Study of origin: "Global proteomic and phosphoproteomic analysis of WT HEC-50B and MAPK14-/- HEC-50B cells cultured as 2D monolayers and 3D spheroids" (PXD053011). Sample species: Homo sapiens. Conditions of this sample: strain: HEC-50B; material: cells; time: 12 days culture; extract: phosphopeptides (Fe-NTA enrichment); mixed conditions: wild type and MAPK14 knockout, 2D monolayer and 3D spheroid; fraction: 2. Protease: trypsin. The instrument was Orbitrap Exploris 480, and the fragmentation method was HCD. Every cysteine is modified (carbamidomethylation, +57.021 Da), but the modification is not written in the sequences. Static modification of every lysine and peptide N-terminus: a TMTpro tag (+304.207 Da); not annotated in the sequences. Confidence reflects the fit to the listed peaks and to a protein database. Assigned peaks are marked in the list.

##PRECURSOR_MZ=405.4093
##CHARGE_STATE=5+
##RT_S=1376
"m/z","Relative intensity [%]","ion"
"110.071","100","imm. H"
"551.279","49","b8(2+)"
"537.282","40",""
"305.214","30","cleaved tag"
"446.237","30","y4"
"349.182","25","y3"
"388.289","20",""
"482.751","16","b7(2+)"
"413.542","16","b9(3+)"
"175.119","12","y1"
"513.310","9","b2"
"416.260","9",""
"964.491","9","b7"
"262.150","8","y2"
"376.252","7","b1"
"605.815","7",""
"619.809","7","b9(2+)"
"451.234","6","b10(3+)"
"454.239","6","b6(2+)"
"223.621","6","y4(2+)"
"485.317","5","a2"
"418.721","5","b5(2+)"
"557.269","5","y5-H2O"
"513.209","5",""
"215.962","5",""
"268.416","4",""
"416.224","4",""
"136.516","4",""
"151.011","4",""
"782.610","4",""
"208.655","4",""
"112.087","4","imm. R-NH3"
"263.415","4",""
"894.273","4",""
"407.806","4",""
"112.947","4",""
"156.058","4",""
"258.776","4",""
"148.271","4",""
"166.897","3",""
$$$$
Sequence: AHHGEAGHHLPEPSSR
How sure: 0.99
Modified residues: only the fixed ones | Calculated monoisotopic mass: 2022.0105 Da | Precursor error: -0.2 ppm | Matched intensity: 72% | Cleavages seen: 12 of 15 | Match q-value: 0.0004 | Protein: Stanniocalcin-2 (STC2, O76061) | Protein positions: 237-252